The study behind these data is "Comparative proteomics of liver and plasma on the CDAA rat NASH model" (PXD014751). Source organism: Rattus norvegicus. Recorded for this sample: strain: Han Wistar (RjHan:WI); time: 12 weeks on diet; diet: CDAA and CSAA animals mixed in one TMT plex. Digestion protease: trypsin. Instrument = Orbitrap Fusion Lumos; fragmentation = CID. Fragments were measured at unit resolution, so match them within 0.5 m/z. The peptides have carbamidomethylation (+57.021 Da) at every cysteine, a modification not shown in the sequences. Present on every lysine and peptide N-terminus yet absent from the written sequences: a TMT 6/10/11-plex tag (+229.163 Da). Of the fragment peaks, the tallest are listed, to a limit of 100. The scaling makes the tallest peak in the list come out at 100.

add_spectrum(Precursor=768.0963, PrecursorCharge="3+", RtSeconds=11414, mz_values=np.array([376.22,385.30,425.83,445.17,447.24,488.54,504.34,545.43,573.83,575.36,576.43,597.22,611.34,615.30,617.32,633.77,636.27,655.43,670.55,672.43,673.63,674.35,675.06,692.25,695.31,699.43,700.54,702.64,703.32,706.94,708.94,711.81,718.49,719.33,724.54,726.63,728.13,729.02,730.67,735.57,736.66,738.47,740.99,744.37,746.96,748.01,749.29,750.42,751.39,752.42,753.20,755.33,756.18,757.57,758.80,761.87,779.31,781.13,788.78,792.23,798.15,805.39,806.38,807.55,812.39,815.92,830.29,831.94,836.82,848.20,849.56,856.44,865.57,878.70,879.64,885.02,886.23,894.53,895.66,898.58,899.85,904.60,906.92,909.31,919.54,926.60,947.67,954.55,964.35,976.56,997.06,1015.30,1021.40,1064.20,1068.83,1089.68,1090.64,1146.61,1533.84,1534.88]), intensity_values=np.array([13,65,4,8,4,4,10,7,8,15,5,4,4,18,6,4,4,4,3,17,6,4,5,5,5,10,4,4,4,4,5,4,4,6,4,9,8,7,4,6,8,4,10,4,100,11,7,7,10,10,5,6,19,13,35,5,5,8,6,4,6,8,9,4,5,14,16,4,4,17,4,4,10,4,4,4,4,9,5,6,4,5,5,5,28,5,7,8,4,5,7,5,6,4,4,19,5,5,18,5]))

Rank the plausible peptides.
1. STAFGLLGLGSDGQPPAQK | confident

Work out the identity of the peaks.
376.22 = y(1) | 385.30 = y(5)(2+) | 504.34 = y(2) | 573.83 = b(10)(2+) | 575.36 = y(3) | 576.43 = y(3) isotope | 617.32 = b(11)(2+) | 636.27 = b(4) | 672.43 = y(4) | 751.39 = y(5)-H2O | 752.42 = y(5)-NH3 | 758.80 = b(14)-H2O(2+) | 806.38 = b(6) | 807.55 = b(6) isotope | 815.92 = b(15)(2+) | 919.54 = b(7) | 954.55 = y(7) | 976.56 = b(8) | 1089.68 = b(9) | 1090.64 = b(9) isotope | 1146.61 = b(10) | 1533.84 = b(14) | 1534.88 = b(14) isotope

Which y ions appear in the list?
y1, y2, y3, y4, y5 and y7.

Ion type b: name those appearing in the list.
b4, b6, b7, b8, b9, b10, b11, b14 and b15.

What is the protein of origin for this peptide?
Major vault protein (Mvp, Q62667), residues 843 to 861.